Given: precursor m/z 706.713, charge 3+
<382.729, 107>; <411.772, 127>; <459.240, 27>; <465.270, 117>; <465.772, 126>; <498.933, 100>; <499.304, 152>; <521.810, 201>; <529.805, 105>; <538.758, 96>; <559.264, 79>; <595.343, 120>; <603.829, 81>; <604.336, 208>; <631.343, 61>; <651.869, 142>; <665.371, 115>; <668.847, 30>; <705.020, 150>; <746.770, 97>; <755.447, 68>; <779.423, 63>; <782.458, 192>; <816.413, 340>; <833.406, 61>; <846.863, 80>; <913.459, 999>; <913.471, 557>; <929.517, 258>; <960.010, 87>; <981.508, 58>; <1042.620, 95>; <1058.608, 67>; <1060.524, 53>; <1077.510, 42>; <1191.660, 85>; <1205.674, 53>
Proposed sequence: unknown
Precursor neutral mass: 2117.117 Da

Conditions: The digestion used trypsin. Tandem mass spectra were obtained on Q Exactive.